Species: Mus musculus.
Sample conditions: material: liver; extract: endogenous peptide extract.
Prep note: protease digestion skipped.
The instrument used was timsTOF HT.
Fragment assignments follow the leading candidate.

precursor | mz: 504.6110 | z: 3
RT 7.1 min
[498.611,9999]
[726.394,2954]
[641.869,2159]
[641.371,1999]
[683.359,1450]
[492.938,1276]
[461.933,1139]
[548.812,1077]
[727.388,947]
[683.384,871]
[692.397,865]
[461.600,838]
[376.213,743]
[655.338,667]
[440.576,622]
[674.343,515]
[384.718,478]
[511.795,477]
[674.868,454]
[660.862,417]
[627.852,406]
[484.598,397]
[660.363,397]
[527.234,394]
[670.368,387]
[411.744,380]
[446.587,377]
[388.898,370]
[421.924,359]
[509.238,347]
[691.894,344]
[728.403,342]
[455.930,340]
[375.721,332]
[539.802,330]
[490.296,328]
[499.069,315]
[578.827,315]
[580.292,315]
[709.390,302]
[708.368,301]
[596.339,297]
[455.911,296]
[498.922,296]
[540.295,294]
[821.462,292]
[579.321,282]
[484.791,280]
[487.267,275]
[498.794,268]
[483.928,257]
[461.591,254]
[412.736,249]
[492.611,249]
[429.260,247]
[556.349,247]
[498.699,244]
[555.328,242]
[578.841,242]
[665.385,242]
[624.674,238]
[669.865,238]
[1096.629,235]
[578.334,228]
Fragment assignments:
| m/z | ion |
|---|---|
| 726.394 | y5 |
| 548.812 | y8++ |
| 641.371 | y10++ |
| 691.894 | y11++ |
| 461.600 | y11+++ |
| 683.359 | b11++ |
| 539.802 | y8-H2O++ |
| 540.295 | y8-NH3++ |
| 683.384 | y11-NH3++ |
| 655.338 | b6-H2O |
| 384.718 | b7-H2O++ |
| 498.611 | precursor-H2O+++ |
| 580.292 | internal-PRYY |
| 461.933 | y11+++ isotope |
| 641.869 | y10++ isotope |
Suggested sequence: ETGKEKLPRYYK
Match probability: 0.90
Elemental formula: C69H110N18O20
Error: -2.1 ppm
Matched intensity: 58%
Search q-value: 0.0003
Order not fixed by the main ion series: G3-K4, E5-L7, P8-Y11